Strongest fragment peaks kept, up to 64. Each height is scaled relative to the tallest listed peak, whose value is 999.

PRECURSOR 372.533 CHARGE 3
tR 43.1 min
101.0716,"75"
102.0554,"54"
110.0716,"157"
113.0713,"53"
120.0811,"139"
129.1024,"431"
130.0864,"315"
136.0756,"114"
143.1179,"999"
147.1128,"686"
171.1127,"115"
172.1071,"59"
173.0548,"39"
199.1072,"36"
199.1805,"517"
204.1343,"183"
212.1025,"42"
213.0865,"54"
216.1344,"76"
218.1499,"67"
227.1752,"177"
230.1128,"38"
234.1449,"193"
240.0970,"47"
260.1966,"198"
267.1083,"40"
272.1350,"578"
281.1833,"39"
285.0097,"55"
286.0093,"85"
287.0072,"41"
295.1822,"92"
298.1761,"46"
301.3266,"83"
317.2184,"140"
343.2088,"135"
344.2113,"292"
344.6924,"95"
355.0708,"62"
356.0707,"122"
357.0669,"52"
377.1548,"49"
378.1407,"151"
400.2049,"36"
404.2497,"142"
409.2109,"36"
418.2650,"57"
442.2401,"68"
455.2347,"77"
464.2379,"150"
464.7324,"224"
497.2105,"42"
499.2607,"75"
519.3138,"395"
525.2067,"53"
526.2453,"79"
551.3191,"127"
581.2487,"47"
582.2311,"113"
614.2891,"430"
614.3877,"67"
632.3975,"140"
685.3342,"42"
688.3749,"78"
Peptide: GIQEHFGLSK - 0.99
Modifications: none; Calculated monoisotopic mass: 1114.5771 Da; Matched intensity: 43%; Bonds covered: 7 of 9; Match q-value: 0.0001; Species: Mus musculus; Residues whose order the peaks leave open: G1-I2, G7-L8
Assignments:
mz,ion
147.11,y1
234.14,y2
404.25,y4
551.32,y5
688.37,y6
344.69,y6^2
409.21,y7^2
171.11,b2
129.10,y1-H2O
130.09,y1-NH3
216.13,y2-H2O
400.20,y7-H2O^2
464.24,y8-H2O^2
464.73,y8-NH3^2
143.12,a2
101.07,Imm-Q
102.06,Imm-E
110.07,Imm-H
120.08,Imm-F

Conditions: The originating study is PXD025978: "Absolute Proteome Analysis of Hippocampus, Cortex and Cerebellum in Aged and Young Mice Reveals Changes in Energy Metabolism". The specimen is from Mus musculus. Sample conditions: strain: C57BL/10J; extract: SDS lysate, MED FASP LysC and trypsin digest. The digesting enzyme was trypsin. Note that the data were acquired on Q Exactive HF with HCD fragmentation.